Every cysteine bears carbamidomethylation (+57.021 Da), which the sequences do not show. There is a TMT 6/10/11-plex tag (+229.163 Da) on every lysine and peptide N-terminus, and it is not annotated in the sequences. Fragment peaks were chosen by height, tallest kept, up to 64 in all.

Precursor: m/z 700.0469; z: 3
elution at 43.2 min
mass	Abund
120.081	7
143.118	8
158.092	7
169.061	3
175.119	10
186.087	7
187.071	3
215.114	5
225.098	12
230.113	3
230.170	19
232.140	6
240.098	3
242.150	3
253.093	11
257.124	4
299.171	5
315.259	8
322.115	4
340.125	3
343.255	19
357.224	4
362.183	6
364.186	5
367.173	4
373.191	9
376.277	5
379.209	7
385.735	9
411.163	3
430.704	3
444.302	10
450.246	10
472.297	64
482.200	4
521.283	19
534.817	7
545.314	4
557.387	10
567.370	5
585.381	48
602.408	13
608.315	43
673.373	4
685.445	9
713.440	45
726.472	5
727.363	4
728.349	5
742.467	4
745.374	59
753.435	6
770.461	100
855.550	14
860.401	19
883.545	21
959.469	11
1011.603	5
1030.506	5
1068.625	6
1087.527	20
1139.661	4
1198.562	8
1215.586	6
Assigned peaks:
175.119  y1
232.140  y2
379.209  y3
450.246  y4
521.283  y5
608.315  y6
745.374  y7
373.191  y7 2+
860.401  y8
430.704  y8 2+
959.469  y9
1030.506  y10
1087.527  y11
1215.586  y12
343.255  b1
472.297  b2
585.381  b3
713.440  b4
770.461  b5
883.545  b6
1011.603  b7
1068.625  b8
1139.661  b9
158.092  y1-NH3
215.114  y2-NH3
362.183  y3-NH3
727.363  y7-H2O
728.349  y7-NH3
364.186  y7-H2O 2+
1198.562  y12-NH3
567.370  b3-H2O
753.435  b5-NH3
315.259  a1
444.302  a2
557.387  a3
685.445  a4
742.467  a5
855.550  a6
186.087  internal-QG
225.098  internal-HS
230.113  internal-SAA
242.150  internal-LQ
253.093  internal-DH
257.124  internal-QGA
299.171  internal-LQG
322.115  internal-DHS-H2O
340.125  internal-DHS
367.173  internal-HSAA
411.163  internal-DHSA
120.081  imm F
230.170  tag ion
Best hit: LELQGIQGAVDHSAAFGR (0.99)
PTMs: only the fixed ones
Elemental formula: C89[13C]4H149N26[15N]O28
Monoisotopic mass: 2097.1170 Da
Error: +0.9 ppm
Explained intensity: 91%
Cleavages seen: 17 of 17
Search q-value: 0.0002
Neutral mass: 2097.119 Da
Stretches of unproven order: none

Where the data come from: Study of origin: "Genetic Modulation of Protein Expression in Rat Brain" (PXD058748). Source organism: Rattus norvegicus. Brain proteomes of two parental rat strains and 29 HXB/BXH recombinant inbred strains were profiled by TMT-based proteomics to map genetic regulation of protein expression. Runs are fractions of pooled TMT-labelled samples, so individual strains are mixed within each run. Sample details: material: whole brain. The peptides come from proteins digested with trypsin. Precursors were fragmented using HCD; instrument: Orbitrap Fusion.